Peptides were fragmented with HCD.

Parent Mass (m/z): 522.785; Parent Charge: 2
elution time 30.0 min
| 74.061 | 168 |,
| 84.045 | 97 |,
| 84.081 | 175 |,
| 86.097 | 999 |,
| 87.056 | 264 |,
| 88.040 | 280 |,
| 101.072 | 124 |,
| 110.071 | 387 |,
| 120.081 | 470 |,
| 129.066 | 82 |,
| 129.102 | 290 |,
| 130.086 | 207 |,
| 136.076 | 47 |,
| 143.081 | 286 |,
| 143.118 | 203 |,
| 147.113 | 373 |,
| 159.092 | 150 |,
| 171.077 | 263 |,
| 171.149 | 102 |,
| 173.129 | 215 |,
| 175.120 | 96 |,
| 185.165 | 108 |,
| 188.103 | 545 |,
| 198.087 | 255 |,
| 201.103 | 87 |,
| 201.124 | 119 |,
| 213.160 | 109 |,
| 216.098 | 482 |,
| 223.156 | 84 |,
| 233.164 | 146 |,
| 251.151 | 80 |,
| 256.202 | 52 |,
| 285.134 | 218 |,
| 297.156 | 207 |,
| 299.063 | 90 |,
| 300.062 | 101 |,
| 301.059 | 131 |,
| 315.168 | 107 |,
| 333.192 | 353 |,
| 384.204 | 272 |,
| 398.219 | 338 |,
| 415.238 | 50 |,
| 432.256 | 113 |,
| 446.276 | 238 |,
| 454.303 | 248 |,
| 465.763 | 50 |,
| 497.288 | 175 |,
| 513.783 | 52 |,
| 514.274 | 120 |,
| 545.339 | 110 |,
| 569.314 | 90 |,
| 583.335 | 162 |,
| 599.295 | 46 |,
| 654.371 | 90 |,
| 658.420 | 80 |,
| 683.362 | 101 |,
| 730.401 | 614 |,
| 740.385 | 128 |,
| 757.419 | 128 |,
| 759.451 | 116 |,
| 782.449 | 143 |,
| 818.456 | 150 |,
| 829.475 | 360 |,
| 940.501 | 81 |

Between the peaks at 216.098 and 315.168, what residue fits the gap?
The distance between the peaks is 99.070, which fits the residue mass of valine (V), 99.068.

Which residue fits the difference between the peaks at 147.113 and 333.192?
The distance between the peaks is 186.079, which fits the residue mass of tryptophan (W), 186.079.

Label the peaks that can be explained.
* 147.113 = y1
* 333.192 = y2
* 446.276 = y3
* 583.335 = y4
* 730.401 = y5
* 829.475 = y6
* 415.238 = y6++
* 465.763 = y7++
* 216.098 = b2
* 315.168 = b3
* 599.295 = b5
* 129.102 = y1-H2O
* 130.086 = y1-NH3
* 198.087 = b2-H2O
* 297.156 = b3-H2O
* 87.056 = a1
* 188.103 = a2
* 513.783 = precursor-H2O++
* 514.274 = precursor-NH3++
* 173.129 = int TV-CO
* 201.124 = int TV
* 223.156 = int HI-CO
* 251.151 = int HI
* 285.134 = int FH
* 384.204 = int VFH
* 398.219 = int FHI
* 497.288 = int VFHI
* 74.061 = T immonium
* 84.081 = K-NH3 immonium
* 86.097 = L/I immonium
* 110.071 = H immonium
* 120.081 = F immonium
* 159.092 = W immonium

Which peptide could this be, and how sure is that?
1. NTVFHIWK (99%)

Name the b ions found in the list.
b2, b3 and b5.

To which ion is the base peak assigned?
The peak at m/z 86.097 comes from L/I immonium, that is, the immonium ion of leucine or isoleucine.